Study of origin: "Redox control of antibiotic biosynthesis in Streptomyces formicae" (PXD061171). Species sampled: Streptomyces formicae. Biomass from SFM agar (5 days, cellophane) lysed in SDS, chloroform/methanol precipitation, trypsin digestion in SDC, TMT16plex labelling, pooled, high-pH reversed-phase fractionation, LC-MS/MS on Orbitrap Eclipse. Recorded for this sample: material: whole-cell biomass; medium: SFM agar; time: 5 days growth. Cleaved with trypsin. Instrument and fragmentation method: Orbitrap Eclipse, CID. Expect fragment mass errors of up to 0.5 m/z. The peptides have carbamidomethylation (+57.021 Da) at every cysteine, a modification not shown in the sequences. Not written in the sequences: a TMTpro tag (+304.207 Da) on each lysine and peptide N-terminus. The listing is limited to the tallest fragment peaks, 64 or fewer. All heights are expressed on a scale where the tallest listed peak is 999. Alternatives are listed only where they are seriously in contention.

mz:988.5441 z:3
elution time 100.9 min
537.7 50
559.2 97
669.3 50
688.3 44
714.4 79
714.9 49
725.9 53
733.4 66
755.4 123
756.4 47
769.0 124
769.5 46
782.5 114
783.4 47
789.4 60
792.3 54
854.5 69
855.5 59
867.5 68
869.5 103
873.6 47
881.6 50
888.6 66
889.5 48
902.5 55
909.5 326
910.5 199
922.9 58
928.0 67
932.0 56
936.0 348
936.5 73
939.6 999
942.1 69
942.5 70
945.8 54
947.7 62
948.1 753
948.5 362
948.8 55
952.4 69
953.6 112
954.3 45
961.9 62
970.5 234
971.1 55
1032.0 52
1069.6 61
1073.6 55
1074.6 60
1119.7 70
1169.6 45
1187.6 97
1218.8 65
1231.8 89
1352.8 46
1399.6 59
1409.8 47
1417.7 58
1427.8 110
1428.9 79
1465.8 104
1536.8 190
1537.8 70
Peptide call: ALQSLEGAYDIAPVGTGFSPGAIVLGR (0.90)
PTMs: only the fixed ones | Formula: C128[13C]7H216N32[15N]2O40 | Monoisotopic mass: 2962.6089 Da | Explained intensity: 18% | Bond coverage: 8 of 26 | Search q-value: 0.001 | Protein's organism: Streptomyces formicae | Neutral mass: 2962.610 Da | Specificity: one end was not made by the enzyme | Residues the ladder does not order: A1-A8, Y9-D10, P13-V14, G15-T16, G17-F18, P20-R27
What each peak is:
b12: 1536.8
b12^2: 769.0
y8: 782.5
y15: 1427.8
b11: 1465.8
y9: 869.5
y13: 1231.8
y15 M+1: 1428.9
y15^2: 714.4
b12 M+1: 1537.8
b8: 1074.6
y11: 1073.6
y8 M+1: 783.4
y15-18: 1409.8
b10: 1352.8